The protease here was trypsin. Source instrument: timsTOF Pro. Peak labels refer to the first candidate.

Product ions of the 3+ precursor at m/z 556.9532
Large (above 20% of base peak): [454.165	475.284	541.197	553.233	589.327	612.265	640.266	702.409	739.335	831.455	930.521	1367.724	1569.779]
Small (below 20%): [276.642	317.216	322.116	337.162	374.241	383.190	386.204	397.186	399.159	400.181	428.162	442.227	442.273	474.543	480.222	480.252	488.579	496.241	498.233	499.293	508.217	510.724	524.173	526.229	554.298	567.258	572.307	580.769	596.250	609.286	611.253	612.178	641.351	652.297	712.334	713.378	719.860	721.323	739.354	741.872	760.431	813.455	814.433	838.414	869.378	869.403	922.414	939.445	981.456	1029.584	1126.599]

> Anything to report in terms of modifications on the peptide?
No reportable modification.

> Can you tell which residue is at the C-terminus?
K, lysine.

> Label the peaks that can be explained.
317.216 -> y3, 374.241 -> y4, 475.284 -> y5, 589.327 -> y6, 702.409 -> y7, 831.455 -> y8, 930.521 -> y9, 1029.584 -> y10, 1367.724 -> y13, 741.872 -> y14++, 1569.779 -> y15, 526.229 -> b5, 640.266 -> b6, 739.335 -> b7, 838.414 -> b8, 572.307 -> y6-NH3, 813.455 -> y8-H2O, 814.433 -> y8-NH3, 1126.599 -> y11-NH3, 508.217 -> b5-H2O, 721.323 -> b7-H2O, 386.204 -> INTG internal, 442.227 -> NVVE internal, 454.165 -> DSHN internal

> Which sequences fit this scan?
VSDSHNVVEINTGLGK, confident